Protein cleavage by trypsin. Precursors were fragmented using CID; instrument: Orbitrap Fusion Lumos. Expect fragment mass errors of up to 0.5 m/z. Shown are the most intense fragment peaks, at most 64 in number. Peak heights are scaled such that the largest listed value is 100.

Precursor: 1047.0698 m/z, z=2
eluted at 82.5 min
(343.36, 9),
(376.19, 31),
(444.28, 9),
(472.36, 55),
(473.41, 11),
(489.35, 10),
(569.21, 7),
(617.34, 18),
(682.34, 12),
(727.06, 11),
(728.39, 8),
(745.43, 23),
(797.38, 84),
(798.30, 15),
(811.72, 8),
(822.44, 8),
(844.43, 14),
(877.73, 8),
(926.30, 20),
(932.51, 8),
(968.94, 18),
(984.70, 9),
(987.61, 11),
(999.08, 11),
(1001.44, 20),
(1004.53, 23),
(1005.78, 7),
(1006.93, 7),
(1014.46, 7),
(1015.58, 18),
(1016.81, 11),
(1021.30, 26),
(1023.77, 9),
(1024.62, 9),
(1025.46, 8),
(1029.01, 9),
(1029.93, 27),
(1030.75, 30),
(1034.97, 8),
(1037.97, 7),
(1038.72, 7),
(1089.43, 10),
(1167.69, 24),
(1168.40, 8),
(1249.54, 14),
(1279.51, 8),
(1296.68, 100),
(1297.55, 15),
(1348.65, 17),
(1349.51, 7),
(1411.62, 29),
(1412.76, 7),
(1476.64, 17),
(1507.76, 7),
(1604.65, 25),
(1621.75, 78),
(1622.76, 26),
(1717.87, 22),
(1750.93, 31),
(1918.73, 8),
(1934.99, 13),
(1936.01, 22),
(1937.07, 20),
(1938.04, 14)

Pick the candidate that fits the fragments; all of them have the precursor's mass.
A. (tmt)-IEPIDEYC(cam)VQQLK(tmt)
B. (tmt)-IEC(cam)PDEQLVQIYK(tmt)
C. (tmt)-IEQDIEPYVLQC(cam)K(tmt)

Best fit: A

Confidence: secure
Annotation:
376.19  y1 +K(tmt)
489.35  y2 +L
617.34  y3 +Q
745.43  y4 +Q
844.43  y5 +V
1004.53  y6 +C(cam)
1167.69  y7 +Y
1296.68  y8 +E
1411.62  y9 +D
1621.75  y11 +PI
811.72  y11(2+)
1750.93  y12 +E
343.36  b1 +(tmt)-I
472.36  b2 +E
569.21  b3 +P
682.34  b4 +I
797.38  b5 +D
926.30  b6 +E
1089.43  b7 +Y
1249.54  b8 +C(cam)
1348.65  b9 +V
1476.64  b10 +Q
1604.65  b11 +Q
1717.87  b12 +L
728.39  y4-NH3
1279.51  y8-NH3
1507.76  y10-NH3
444.28  a2
1037.97  precursor-H2O(2+)
473.41  b2+i
798.30  b5+i
1297.55  y8+i
1349.51  b9+i
1412.76  y9+i
1622.76  y11+i